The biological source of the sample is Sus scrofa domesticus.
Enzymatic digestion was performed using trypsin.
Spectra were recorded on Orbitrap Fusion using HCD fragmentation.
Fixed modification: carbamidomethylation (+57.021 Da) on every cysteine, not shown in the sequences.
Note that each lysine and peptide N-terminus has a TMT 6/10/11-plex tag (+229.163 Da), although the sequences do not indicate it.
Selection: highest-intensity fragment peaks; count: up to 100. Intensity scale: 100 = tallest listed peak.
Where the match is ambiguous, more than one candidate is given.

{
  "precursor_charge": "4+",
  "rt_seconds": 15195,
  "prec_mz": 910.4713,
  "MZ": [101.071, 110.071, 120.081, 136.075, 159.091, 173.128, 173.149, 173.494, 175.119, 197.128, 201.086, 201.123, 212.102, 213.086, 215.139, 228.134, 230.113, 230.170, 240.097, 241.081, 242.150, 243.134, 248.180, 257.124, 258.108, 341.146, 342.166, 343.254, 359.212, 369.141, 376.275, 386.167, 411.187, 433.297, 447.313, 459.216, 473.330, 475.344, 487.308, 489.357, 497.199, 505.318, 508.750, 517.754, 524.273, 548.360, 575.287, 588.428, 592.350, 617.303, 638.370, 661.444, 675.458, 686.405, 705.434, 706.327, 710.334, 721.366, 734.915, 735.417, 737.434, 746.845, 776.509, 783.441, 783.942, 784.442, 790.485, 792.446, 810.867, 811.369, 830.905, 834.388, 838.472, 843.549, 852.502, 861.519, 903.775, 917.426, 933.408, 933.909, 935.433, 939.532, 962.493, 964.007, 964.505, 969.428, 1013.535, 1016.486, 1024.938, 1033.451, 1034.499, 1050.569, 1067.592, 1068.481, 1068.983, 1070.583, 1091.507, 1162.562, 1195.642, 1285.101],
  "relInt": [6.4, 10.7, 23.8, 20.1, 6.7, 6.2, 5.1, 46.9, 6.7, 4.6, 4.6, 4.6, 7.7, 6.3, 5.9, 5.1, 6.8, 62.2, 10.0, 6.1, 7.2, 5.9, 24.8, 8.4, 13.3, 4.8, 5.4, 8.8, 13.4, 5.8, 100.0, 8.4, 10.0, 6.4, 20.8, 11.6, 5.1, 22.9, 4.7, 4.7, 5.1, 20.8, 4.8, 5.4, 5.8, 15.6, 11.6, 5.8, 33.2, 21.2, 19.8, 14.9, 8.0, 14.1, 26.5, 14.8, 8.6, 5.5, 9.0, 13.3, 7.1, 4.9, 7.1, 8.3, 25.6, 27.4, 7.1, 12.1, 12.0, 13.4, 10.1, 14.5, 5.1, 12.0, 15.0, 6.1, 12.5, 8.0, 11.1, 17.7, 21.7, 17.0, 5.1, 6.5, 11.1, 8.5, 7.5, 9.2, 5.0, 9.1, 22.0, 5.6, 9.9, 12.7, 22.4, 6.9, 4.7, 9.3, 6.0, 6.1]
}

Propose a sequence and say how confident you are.
SEEMQTVQQEQLLQETQALQQSFLSEK, probability 99%

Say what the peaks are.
{"immonium Q": 101.07, "immonium F": 120.08, "intact tag": 230.17, "y1": 376.28, "internal QQE": 386.17, "y2-18": 487.31, "y2": 505.32, "b3": 575.29, "y3": 592.35, "y4": 705.43, "b4": 706.33, "b5": 834.39, "y5": 852.50, "b6-18": 917.43, "b6": 935.43, "y6": 939.53, "b7-18": 1016.49, "b7": 1034.50, "y7-17": 1050.57, "y7": 1067.59, "b8": 1162.56, "y8": 1195.64}

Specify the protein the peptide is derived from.
Plectin (A0A8D0NHE9), residues 3235 to 3261 (other genes whose proteins hold it: 25).

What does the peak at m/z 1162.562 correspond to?
Identity of m/z 1162.562: b8 - the first 8 residues (SEEMQTVQ), charge 1+.